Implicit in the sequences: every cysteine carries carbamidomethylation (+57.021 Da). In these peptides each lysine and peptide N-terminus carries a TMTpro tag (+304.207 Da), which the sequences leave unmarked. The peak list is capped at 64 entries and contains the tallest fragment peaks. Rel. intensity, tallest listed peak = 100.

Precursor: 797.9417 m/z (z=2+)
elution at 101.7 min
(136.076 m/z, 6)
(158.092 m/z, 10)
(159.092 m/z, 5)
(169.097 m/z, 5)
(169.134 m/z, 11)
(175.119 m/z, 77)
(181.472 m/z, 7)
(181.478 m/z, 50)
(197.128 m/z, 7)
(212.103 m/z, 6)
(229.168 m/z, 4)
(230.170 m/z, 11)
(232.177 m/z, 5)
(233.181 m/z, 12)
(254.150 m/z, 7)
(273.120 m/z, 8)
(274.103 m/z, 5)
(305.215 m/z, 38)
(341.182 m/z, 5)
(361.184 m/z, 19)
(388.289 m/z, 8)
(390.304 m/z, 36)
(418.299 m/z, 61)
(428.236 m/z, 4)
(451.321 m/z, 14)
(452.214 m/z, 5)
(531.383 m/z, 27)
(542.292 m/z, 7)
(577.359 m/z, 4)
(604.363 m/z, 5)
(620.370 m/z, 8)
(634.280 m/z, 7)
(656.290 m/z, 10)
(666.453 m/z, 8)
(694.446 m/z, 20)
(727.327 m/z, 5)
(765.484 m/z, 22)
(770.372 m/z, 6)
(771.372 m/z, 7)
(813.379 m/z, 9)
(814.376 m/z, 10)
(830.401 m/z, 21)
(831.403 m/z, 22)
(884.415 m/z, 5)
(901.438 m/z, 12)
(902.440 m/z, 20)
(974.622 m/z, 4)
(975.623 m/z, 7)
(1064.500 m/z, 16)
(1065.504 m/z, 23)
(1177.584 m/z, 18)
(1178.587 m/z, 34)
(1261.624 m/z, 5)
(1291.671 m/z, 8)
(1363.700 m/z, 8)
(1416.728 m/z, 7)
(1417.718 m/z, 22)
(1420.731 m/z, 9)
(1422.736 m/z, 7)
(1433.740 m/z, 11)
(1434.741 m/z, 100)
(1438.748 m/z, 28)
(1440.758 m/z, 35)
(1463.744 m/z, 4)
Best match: ILYAPVGSEADR (very strong)
Calculated monoisotopic mass: 1593.8687 Da | Error: +0.1 ppm | Intensity explained: 46% | Bond coverage: 7 of 11 | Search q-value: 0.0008 | Protein match: ATP-binding cassette sub-family A member 2 (Abca2, P41234) | Species: Mus musculus | Neutral mass: 1593.869 Da | Order not shown by the fragments: P5-V6, G7-E9, A10-D11
Annotated peaks: 175.119: y1 | 361.184: y3 | 634.280: y6 | 830.401: y8 | 901.438: y9 | 1064.500: y10 | 1177.584: y11 | 418.299: b1 | 531.383: b2 | 694.446: b3 | 765.484: b4 | 158.092: y1-NH3 | 273.120: y2-NH3 | 813.379: y8-NH3 | 884.415: y9-NH3 | 390.304: a1 | 666.453: a3 | 254.150: int PVG | 274.103: int GSE | 341.182: int PVGS | 136.076: imm Y | 305.215: intact tag | 831.403: y8 13C

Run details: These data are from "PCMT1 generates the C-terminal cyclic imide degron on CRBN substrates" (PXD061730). Organisms in this study: Homo sapiens and Mus musculus. Experimental condition: run type: fraction series; material: hippocampus; tmt channels: wild type and Crbn knockout mice (4 each); fraction: 10. The digest was prepared with trypsin. Which instrument and fragmentation? Orbitrap Eclipse and HCD.